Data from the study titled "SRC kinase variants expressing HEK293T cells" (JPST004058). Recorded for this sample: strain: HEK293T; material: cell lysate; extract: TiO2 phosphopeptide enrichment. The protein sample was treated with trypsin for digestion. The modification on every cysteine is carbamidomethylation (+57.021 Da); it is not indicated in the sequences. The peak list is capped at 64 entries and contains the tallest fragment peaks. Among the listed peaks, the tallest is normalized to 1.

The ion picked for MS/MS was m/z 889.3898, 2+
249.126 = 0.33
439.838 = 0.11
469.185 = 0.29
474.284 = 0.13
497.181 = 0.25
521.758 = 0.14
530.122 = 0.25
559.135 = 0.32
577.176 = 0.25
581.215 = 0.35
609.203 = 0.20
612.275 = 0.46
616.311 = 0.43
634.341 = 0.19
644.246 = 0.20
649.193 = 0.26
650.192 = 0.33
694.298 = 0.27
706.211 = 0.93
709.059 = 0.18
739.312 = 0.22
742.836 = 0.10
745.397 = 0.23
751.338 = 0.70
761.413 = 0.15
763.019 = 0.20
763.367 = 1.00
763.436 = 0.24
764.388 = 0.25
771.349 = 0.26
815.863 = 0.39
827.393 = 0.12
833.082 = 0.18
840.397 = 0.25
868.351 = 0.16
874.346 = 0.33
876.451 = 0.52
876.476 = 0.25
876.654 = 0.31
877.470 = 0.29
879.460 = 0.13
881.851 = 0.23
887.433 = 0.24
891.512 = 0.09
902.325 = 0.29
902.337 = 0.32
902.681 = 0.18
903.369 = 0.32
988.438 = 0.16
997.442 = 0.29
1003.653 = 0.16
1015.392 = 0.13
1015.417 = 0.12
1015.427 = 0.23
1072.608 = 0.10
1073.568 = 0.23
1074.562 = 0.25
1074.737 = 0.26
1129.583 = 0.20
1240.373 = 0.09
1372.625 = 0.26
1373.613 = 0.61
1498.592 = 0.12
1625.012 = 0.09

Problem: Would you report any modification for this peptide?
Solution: Yes. To report: phosphorylation on Y4.

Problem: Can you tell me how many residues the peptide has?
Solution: Length: 14 residues.

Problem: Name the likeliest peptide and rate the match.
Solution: FEEY[Phospho]GPVIECDIVK
Assignment confidence: 99%
Next best: none

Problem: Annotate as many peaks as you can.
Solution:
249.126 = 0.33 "a2"
439.838 = 0.11 "n/a"
469.185 = 0.29 "n/a"
474.284 = 0.13 "n/a"
497.181 = 0.25 "int. Y[Phospho]GPV"
521.758 = 0.14 "n/a"
530.122 = 0.25 "n/a"
559.135 = 0.32 "n/a"
577.176 = 0.25 "n/a"
581.215 = 0.35 "n/a"
609.203 = 0.20 "n/a"
612.275 = 0.46 "n/a"
616.311 = 0.43 "y5-H2O"
634.341 = 0.19 "n/a"
644.246 = 0.20 "n/a"
649.193 = 0.26 "b4"
650.192 = 0.33 "n/a"
694.298 = 0.27 "n/a"
706.211 = 0.93 "b5"
709.059 = 0.18 "n/a"
739.312 = 0.22 "n/a"
742.836 = 0.10 "n/a"
745.397 = 0.23 "n/a"
751.338 = 0.70 "y12++"
761.413 = 0.15 "n/a"
763.019 = 0.20 "n/a"
763.367 = 1.00 "y6"
763.436 = 0.24 "n/a"
764.388 = 0.25 "n/a"
771.349 = 0.26 "n/a"
815.863 = 0.39 "y13++"
827.393 = 0.12 "n/a"
833.082 = 0.18 "n/a"
840.397 = 0.25 "parent-H3PO4++"
868.351 = 0.16 "n/a"
874.346 = 0.33 "n/a"
876.451 = 0.52 "y7"
876.476 = 0.25 "n/a"
876.654 = 0.31 "n/a"
877.470 = 0.29 "n/a"
879.460 = 0.13 "n/a"
881.851 = 0.23 "n/a"
887.433 = 0.24 "n/a"
891.512 = 0.09 "n/a"
902.325 = 0.29 "n/a"
902.337 = 0.32 "b7"
902.681 = 0.18 "n/a"
903.369 = 0.32 "n/a"
988.438 = 0.16 "n/a"
997.442 = 0.29 "n/a"
1003.653 = 0.16 "n/a"
1015.392 = 0.13 "n/a"
1015.417 = 0.12 "b8"
1015.427 = 0.23 "n/a"
1072.608 = 0.10 "n/a"
1073.568 = 0.23 "n/a"
1074.562 = 0.25 "n/a"
1074.737 = 0.26 "n/a"
1129.583 = 0.20 "y10"
1240.373 = 0.09 "n/a"
1372.625 = 0.26 "y11"
1373.613 = 0.61 "n/a"
1498.592 = 0.12 "n/a"
1625.012 = 0.09 "n/a"